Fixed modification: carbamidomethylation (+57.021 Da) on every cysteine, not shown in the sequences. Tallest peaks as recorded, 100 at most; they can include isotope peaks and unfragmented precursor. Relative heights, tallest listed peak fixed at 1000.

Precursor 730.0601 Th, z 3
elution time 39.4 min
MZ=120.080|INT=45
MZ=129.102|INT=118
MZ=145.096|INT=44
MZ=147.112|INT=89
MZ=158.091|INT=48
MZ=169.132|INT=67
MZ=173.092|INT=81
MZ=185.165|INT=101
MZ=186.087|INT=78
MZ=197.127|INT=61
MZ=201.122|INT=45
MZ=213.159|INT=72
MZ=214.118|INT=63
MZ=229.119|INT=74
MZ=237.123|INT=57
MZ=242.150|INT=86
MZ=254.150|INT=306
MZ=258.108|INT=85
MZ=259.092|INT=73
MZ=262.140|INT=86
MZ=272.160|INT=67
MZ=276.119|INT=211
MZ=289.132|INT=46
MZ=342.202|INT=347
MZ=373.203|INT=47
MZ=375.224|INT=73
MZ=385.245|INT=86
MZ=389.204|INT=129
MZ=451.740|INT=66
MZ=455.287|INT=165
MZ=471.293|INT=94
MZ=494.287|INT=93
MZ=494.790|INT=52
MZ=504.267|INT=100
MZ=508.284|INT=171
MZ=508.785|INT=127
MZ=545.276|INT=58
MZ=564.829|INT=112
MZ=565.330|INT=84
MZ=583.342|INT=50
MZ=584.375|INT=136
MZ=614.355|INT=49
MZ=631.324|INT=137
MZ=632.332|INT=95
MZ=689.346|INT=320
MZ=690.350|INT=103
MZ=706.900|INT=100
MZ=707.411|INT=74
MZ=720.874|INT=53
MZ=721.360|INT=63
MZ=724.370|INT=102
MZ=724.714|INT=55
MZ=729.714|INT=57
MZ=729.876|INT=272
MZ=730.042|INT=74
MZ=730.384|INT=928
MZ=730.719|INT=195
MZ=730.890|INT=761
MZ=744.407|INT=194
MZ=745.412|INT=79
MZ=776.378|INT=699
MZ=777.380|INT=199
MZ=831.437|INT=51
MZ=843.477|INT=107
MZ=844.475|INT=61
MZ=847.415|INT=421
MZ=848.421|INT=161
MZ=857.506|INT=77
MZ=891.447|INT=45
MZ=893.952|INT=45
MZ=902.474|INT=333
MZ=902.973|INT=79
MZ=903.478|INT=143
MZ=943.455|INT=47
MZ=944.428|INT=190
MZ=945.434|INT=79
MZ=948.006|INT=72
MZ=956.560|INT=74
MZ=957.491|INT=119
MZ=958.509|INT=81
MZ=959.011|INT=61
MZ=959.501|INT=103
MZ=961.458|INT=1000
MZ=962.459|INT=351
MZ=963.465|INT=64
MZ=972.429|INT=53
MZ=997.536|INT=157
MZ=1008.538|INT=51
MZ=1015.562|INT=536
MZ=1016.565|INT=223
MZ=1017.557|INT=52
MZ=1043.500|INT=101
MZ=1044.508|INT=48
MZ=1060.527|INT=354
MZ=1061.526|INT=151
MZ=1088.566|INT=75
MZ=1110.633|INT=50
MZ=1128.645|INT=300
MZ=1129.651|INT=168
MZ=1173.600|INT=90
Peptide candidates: {"ATVLCKTGALLVNASGQELDK": "99%"}
PTMs: only the fixed ones
Chemical formula: C93H162N26O32S
Precursor mass error: +0.7 ppm
Matched intensity: 60%
Precursor neutral mass: 2187.158 Da
Ion assignments:
129.102  y1-H2O
145.096  a2
147.112  y1
158.091  internal NA-CO
173.092  b2
185.165  internal VL-CO
186.087  internal NA
201.122  internal TV
213.159  internal VL
214.118  internal VN
229.119  internal LD
242.150  internal GAL
254.150  b3-H2O
258.108  internal QE
262.140  y2
272.160  b3
289.132  internal CK
375.224  y3
385.245  b4
451.740  b9 2+
504.267  y4
508.284  b10 2+
508.785  b10 2+ isotope
545.276  b5
564.829  b11 2+
565.330  b11 2+ isotope
614.355  b12 2+
689.346  y6
690.350  y6 isotope
706.900  b14 2+
776.378  y7
777.380  y7 isotope
831.437  b8
847.415  y8
848.421  y8 isotope
893.952  y17-NH3 2+
902.474  b9
903.478  b9 isotope
943.455  y9-H2O
944.428  y9-NH3
945.434  y9-NH3 isotope
961.458  y9
962.459  y9 isotope
963.465  y9 2nd isotope
1008.538  y19 2+
1015.562  b10
1016.565  b10 isotope
1043.500  y10-NH3
1044.508  y10-NH3 isotope
1060.527  y10
1061.526  y10 isotope
1110.633  b11-H2O
1128.645  b11
1129.651  b11 isotope
1173.600  y11

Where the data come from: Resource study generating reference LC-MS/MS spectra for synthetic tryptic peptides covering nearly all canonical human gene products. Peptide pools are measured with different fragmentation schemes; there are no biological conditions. Sample details: run type: standard. Fragmentation technique: HCD. The peptides are synthetic standards.